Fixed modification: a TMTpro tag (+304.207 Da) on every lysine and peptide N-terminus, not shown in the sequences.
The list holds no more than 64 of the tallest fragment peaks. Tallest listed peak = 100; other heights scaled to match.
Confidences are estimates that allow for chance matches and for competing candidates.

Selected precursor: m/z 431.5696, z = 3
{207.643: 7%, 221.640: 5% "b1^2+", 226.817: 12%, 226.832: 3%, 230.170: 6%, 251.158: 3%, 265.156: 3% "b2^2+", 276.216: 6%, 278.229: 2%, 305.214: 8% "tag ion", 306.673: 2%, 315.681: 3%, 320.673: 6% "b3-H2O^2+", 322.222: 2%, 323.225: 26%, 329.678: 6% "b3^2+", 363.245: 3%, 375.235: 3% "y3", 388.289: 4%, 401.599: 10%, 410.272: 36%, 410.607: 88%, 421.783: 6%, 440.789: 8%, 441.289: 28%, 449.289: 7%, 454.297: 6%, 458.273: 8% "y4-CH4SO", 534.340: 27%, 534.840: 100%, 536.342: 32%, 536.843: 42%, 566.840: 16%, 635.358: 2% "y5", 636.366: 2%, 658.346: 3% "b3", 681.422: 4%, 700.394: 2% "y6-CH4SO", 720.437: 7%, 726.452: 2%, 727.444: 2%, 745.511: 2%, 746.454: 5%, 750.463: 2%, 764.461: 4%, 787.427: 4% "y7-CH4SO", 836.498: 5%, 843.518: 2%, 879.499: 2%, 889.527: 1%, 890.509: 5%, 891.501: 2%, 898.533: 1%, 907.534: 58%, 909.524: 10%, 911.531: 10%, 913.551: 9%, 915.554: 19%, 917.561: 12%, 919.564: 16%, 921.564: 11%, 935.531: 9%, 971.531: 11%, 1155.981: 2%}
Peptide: HSEIM[+15.9949]VTR
Certainty: high, 85%
Alternatives: none close
Theoretical neutral mass: 1291.6879 Da | Precursor error: -0.7 ppm | Share of listed intensity explained: 7% | Cleavages seen: 4 of 7 | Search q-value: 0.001 | Protein match: Chromosome partition protein Smc (smc, Q6MNS9) | Location: 98-105 | Observed mass: 1291.687 Da | Order not fixed by the main ion series: I4-M5, V6-R8

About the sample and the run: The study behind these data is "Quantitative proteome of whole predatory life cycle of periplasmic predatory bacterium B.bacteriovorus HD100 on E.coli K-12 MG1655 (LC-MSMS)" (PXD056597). Species sampled: Bdellovibrio bacteriovorus HD100. enzyme=trypsin. Source instrument: Orbitrap Fusion Lumos.